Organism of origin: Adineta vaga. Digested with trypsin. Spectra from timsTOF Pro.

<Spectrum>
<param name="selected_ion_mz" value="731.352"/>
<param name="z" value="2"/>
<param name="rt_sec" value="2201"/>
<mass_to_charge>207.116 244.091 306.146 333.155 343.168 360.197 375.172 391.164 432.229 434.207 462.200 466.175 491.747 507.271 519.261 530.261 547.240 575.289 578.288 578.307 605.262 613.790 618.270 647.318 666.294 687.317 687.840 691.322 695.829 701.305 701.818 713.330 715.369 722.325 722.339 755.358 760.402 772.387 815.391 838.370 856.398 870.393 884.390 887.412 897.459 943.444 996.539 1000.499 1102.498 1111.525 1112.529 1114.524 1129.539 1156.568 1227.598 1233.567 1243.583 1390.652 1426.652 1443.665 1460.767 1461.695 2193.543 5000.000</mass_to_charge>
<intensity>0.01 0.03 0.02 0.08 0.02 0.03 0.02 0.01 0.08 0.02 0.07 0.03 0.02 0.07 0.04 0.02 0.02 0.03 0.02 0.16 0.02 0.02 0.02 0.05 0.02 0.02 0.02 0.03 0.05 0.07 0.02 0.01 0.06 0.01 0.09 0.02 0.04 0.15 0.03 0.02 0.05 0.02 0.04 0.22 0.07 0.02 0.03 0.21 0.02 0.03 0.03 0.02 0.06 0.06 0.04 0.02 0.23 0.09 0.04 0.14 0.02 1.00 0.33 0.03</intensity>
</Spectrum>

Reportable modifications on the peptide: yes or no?
No, none.

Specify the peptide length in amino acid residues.
13 residues.

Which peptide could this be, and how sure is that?
AFNELDGHAFQGR
Confidence: very high, 99%

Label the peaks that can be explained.
y3 (360.20) | y4 (507.27) | y5 (578.31) | y6 (715.37) | y7 (772.39) | y8 (887.41) | y9 (1000.50) | y10 (1129.54) | y11 (1243.58) | y12 (1390.65) | y12(2+) (695.83) | b3 (333.16) | b4 (462.20) | b5 (575.29) | b8 (884.39) | b10 (1102.50) | y7-NH3 (755.36) | y8-NH3 (870.39) | y9-H2O(2+) (491.75) | y10-H2O (1111.53) | y12-NH3(2+) (687.32) | a4 (434.21) | a8 (856.40) | parent-H2O(2+) (722.34) | parent (1461.70) | NE internal (244.09) | FNE internal (391.16) | y10-H2O M+1 (1112.53)

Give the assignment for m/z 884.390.
The ion b8 accounts for m/z 884.390: the first 8 residues (AFNELDGH), charge 1+.

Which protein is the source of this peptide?
RRM domain-containing protein (EDS130_LOCUS29614, A0A815CDL2, Adineta ricciae), residues 359 to 371 (other genes whose proteins hold it: 1).

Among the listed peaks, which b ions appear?
b3, b4, b5, b8 and b10.

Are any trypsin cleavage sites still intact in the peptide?
The peptide contains none.